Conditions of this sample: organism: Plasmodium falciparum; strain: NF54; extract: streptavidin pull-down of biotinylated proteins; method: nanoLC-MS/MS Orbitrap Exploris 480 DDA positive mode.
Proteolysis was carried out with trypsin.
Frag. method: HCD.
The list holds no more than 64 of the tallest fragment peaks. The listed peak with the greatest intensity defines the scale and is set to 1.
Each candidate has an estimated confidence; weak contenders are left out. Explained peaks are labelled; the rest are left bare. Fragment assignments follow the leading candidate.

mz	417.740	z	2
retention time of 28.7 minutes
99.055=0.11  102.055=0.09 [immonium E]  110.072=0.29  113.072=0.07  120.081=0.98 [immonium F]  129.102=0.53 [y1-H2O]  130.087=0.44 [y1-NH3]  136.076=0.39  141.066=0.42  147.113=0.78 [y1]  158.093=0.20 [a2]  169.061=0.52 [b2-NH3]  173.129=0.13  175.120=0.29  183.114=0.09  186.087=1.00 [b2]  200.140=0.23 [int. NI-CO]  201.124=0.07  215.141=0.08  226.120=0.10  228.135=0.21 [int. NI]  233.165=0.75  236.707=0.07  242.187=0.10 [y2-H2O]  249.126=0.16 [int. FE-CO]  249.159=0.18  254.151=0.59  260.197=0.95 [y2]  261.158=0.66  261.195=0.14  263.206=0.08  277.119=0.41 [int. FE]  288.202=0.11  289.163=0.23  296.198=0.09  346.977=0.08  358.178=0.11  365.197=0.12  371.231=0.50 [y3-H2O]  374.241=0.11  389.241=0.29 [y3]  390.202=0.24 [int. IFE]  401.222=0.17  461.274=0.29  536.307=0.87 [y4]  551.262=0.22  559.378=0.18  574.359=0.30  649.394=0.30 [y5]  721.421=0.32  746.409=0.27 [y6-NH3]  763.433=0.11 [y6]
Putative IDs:
1. ANIFEIK [99%]
Modifications: none; Molecular formula: C39H63N9O11; Intensity explained: 57%; Backbone bonds with an ion: 6 of 6; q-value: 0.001; Order not fixed by the main ion series: none
Probable second peptide in the scan: IFISLNK [z=2] - b2 (261.158), y3 (374.241), b4 (461.274), b5 (574.359), y6 (721.421)